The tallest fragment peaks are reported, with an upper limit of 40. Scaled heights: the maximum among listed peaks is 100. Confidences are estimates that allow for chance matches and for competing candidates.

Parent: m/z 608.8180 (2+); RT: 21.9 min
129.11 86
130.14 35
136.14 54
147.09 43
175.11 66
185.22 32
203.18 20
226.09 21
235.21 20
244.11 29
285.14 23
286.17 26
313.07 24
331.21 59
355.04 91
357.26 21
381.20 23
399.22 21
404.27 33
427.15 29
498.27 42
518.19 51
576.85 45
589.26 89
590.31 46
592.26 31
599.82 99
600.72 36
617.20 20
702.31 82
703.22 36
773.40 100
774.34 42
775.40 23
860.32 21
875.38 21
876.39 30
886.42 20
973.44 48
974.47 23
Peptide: QDSLALASQQR
Estimated probability: 99%
PTMs: none
Precursor error: +0.6 ppm
Cleavages seen: 7 of 10
Neutral mass: 1215.621 Da
Order taken from the database: Q1-D2, S8-Q10
Peaks accounted for: y1 175.11 | b2-H2O 226.09 | b2 244.11 | y2-H2O 285.14 | y2-NH3 or y5-H2O 2+ 286.17 | b3-H2O 313.07 | b3 331.21 | b4-NH3 427.15 | y4 518.19 | y5 589.26 | y5 13C 590.31 | prec-H2O 2+ 599.82 | y6 702.31 | y6 13C 703.22 | y7 773.40 | y7 13C 774.34 | y8 886.42 | y9 973.44 | y9 13C 974.47

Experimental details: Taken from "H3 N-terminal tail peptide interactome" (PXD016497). This one is from Xenopus laevis. The sample: material: egg extract; extract: biotinylated H3.3 N-terminal tail peptide pull-down, streptavidin beads. For digestion, trypsin was used. Run on Orbitrap Fusion, fragmented with HCD. Fragment masses are of low resolution, good to about 0.5 m/z.